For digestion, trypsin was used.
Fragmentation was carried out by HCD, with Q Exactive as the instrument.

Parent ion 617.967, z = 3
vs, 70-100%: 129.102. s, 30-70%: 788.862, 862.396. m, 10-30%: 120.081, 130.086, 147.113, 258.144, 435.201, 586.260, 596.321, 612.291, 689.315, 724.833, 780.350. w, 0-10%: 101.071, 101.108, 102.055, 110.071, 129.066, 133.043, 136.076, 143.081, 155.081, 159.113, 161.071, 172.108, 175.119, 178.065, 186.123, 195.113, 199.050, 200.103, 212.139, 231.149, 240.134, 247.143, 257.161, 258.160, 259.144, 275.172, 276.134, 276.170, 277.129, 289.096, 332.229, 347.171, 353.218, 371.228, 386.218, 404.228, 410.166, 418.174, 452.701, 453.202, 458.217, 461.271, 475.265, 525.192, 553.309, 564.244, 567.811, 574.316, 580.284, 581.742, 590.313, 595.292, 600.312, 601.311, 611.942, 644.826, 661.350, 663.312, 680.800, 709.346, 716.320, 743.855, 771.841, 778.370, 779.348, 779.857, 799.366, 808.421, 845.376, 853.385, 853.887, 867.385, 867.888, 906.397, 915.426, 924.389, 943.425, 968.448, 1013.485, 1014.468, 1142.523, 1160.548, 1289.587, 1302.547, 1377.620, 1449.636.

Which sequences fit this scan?
KFQAPARETC[Carbamidomethyl]VEC[Carbamidomethyl]QK, probability 99%

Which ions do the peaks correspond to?
y1: 147.113
y2: 275.172
y3: 435.201
y4: 564.244
y5: 663.312
y7: 924.389
y11: 1377.620
y11^2+: 689.315
y12^2+: 724.833
y13^2+: 788.862
y14^2+: 862.396
b2: 276.170
b3: 404.228
b4: 475.265
b10^2+: 595.292
b11^2+: 644.826
b12^2+: 709.346
b14^2+: 853.385
y1-H2O: 129.102
y1-NH3: 130.086
y2-H2O: 257.161
y2-NH3: 258.144
y3-NH3: 418.174
y11-NH3^2+: 680.800
y12-NH3^2+: 716.320
y13-H2O^2+: 779.857
y14-NH3^2+: 853.887
b2-H2O: 258.160
b2-NH3: 259.144
b3-H2O: 386.218
b13-H2O^2+: 780.350
a1: 101.108
p-NH3^3+: 612.291
QA-CO internal: 172.108
QA internal: 200.103
APA internal: 240.134
FQ internal: 276.134
C[Carbamidomethyl]Q internal: 289.096
FQA internal: 347.171
immonium Q: 101.071
immonium E: 102.055
immonium F: 120.081
immonium C(cam): 133.043

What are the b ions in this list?
b2, b3, b4, b10, b11, b12 and b14.

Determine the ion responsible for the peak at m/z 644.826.
m/z: 644.826 | Ion: b11^2+ | Description: the first 11 residues (KFQAPARETCV), charge 2+